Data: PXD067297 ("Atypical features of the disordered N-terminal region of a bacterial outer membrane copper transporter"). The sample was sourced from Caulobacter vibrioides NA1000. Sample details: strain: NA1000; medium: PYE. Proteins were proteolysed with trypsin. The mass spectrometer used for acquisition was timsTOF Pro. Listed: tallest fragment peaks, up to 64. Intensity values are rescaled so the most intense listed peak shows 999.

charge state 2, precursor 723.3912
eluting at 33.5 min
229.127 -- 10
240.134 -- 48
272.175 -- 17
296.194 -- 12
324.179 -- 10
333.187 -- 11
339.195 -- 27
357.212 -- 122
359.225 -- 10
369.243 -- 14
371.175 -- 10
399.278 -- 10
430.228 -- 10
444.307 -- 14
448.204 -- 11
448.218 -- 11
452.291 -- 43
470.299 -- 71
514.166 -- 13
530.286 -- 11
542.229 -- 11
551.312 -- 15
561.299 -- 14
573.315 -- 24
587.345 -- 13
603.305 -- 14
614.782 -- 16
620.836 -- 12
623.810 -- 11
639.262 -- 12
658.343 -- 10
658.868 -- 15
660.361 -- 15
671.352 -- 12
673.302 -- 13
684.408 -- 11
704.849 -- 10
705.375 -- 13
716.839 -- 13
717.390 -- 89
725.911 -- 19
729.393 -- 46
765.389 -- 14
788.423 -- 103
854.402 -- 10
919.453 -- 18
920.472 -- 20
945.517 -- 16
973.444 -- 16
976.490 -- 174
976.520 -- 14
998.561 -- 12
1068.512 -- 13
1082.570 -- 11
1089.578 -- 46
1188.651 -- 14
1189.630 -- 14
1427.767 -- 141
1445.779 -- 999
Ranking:
#1 EKVIGMAGVLDSAR - confident, 99%
Modified residues: none
Elemental formula: C61H108N18O20S
Intensity explained: 74%
Precursor neutral mass: 1444.768 Da
Fragment assignments: y2-NH3 at 229.13, b2-H2O at 240.13, y3 at 333.19, b3 at 357.21, y4 at 448.22, b4-H2O at 452.29, b4 at 470.30, y5 at 561.30, y13++ at 658.87, y6 at 660.36, y7 at 717.39, b7 at 729.39, y8 at 788.42, y9 at 919.45, y10 at 976.49, b10 at 998.56, y11 at 1089.58, y12 at 1188.65, precursor at 1445.78